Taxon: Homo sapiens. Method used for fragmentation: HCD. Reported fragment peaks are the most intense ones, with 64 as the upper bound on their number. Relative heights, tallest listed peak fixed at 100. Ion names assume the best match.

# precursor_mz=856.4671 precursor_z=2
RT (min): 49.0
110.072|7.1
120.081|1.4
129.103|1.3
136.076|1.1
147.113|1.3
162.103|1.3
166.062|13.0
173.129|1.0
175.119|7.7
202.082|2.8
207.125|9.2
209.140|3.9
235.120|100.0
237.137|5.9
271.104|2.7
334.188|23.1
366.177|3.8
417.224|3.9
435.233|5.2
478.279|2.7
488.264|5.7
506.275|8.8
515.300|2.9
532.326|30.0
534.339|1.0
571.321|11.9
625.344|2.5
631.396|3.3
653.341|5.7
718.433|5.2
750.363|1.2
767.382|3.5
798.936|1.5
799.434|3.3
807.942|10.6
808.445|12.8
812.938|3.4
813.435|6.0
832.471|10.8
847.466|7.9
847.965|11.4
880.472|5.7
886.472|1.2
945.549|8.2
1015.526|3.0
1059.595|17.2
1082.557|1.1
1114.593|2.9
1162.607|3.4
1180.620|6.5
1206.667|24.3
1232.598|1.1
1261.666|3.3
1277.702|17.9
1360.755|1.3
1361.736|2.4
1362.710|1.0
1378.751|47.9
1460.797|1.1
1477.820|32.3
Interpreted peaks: 175.119 y1 +R, 532.326 y4 +PFI, 631.396 y5 +V, 718.433 y6 +S, 832.471 y7 +N, 945.549 y8 +L, 1059.595 y9 +N, 1206.667 y10 +F, 1277.702 y11 +A, 1378.751 y12 +T, 1477.820 y13 +V, 807.942 y14^2 +H, 235.120 b2 +PH, 334.188 b3 +V, 435.233 b4 +T, 506.275 b5 +A, 653.341 b6 +F, 767.382 b7 +N, 880.472 b8 +L, 1180.620 b11 +NSV, 515.300 y4-NH3, 1360.755 y12-H2O, 1361.736 y12-NH3, 1460.797 y13-NH3, 798.936 y14-H2O^2, 799.434 y14-NH3^2, 417.224 b4-H2O, 488.264 b5-H2O, 750.363 b7-NH3, 1162.607 b11-H2O, 207.125 a2, 478.279 a5, 625.344 a6, 847.466 parent-H2O^2, 847.965 parent-NH3^2, 202.082 internal NS, 209.140 internal HV-CO, 237.137 internal HV, 110.072 immonium H, 120.081 immonium F, 808.445 y14^2 iso1
Candidate: PHVTAFNLNSVPFIR
Reliability: 99%
Molecular formula: C80H122N22O20
Calculated mass: 1710.9206 Da
Error: -0.5 ppm
Bond coverage: 12 of 14
Species: Homo sapiens